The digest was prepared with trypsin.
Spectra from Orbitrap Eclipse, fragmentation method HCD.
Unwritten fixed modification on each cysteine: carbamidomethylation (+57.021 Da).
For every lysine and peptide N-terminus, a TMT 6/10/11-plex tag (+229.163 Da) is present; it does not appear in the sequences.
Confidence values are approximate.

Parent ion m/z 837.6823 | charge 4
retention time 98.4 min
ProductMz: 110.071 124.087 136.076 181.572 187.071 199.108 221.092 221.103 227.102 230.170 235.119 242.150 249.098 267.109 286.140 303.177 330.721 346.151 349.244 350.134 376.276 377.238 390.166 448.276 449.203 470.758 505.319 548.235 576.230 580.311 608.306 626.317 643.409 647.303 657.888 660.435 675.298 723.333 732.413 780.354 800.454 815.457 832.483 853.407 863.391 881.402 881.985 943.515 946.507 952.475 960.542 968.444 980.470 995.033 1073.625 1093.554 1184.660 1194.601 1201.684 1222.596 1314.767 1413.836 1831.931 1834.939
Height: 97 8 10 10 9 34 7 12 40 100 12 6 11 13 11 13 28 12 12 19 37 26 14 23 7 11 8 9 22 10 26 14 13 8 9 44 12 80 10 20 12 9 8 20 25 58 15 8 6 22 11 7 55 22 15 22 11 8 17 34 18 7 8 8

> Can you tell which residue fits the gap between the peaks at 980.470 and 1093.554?
The peaks are 113.084 apart, matching leucine or isoleucine (L/I) with residue mass 113.084.

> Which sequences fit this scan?
* FACN[Deamidated]GTVIEHPEYGEVIQLQGDQRK (0.99)

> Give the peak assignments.
110.071 [Imm-H], 136.076 [Imm-Y], 187.071 [internal GE], 199.108 [internal PE-28], 221.092 [internal YG], 227.102 [internal PE], 230.170 [whole tag], 235.119 [internal HP], 242.150 [internal IQ], 249.098 [internal EH-18], 267.109 [internal EH], 286.140 [internal GEV], 330.721 [y3^2+], 349.244 [a1], 350.134 [internal EYG], 376.276 [y1], 377.238 [b1], 390.166 [internal PEY], 448.276 [b2], 449.203 [internal YGEV], 576.230 [internal PEYGE], 580.311 [a3], 608.306 [b3], 643.409 [y3-17], 657.888 [y9^2+], 660.435 [y3], 675.298 [internal PEYGEV], 723.333 [b4], 780.354 [b5], 800.454 [y12^2+], 815.457 [y5-17], 832.483 [y5], 853.407 [a6], 863.391 [b6-18], 881.402 [b6], 881.985 [y13^2+], 943.515 [y6-17], 946.507 [y14^2+], 952.475 [a7], 960.542 [y6], 980.470 [b7], 995.033 [y15^2+], 1073.625 [y7], 1093.554 [b8], 1184.660 [y8-17], 1194.601 [a9], 1201.684 [y8], 1222.596 [b9], 1314.767 [y9], 1413.836 [y10]

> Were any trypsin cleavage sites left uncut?
The chain stayed uncut after R24, which makes 1.

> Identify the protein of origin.
Eukaryotic translation initiation factor 1b (Eif1b, Q9CXU9), residues 67 to 91; number of other genes with the same peptide: 1.

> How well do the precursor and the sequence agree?
By calculation the m/z is 837.6828, which means an error of -0.6 ppm.